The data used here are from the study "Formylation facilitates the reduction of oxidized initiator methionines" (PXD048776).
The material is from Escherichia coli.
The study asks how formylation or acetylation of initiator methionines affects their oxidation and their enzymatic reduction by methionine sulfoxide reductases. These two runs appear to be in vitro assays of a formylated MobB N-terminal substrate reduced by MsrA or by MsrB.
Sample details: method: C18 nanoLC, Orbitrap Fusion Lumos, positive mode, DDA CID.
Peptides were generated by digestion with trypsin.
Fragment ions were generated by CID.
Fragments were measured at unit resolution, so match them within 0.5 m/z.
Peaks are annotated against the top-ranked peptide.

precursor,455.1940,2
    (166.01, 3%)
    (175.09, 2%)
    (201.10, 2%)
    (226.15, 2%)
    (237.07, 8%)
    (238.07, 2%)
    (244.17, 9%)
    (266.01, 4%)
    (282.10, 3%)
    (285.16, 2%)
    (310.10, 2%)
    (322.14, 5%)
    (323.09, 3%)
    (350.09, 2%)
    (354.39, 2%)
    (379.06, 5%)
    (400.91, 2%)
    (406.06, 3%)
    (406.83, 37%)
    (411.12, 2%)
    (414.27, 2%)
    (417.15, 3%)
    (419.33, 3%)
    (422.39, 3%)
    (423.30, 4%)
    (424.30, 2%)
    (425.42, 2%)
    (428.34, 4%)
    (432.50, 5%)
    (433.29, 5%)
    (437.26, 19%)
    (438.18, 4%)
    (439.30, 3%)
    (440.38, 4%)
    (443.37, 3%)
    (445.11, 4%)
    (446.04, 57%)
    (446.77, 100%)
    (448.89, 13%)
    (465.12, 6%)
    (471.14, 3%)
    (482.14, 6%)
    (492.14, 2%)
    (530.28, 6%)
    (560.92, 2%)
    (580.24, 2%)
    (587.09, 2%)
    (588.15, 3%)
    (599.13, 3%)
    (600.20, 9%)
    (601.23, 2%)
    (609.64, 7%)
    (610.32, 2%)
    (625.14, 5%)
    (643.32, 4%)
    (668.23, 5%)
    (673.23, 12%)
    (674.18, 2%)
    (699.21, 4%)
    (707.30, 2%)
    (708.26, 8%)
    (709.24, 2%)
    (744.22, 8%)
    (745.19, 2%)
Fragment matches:
- 166.01: y1
- 237.07: y2
- 285.16: b3
- 350.09: y3
- 445.11: b4
- 446.04: precursor-18^2
- 465.12: y4
- 625.14: y5
- 673.23: b6
- 674.18: b6 M+1
- 744.22: b7
- 745.19: b7 M+1
Best candidate: GVQC[+57.0215]DLAM[+15.9949]
Estimated confidence: 55%
Neutral mass: 908.373 Da